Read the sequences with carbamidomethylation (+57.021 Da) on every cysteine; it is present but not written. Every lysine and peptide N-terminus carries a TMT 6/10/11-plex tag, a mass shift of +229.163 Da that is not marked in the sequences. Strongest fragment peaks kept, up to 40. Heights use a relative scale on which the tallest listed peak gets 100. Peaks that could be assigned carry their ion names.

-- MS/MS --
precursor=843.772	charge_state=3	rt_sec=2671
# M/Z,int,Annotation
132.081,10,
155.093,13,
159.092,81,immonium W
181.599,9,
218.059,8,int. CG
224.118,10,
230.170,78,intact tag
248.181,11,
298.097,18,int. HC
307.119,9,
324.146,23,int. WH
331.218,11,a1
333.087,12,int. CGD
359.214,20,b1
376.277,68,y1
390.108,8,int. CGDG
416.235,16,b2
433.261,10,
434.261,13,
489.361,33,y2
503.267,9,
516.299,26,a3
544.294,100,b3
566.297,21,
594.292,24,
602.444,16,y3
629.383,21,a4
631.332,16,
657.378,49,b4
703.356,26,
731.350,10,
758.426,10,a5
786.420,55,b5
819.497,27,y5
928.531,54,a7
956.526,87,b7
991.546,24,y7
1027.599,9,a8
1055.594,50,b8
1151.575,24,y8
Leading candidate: EGQIEGIVWHCGDGCLIK, confident, 99%
PTMs: only the fixed ones
Molecular formula: C105[13C]8H179N27[15N]2O32S2
Intensity explained: 83%
Order not shown by the fragments: G6-I7, W9-H10, G12-D13, G14-C15

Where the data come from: The biological source of the sample is Rattus norvegicus. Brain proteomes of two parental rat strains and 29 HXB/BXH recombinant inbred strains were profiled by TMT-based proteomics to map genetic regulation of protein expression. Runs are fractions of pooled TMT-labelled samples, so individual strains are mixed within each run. Conditions of this sample: material: whole brain. Digestion of the proteins employed trypsin. Fragment spectra were generated by HCD and measured on Orbitrap Fusion.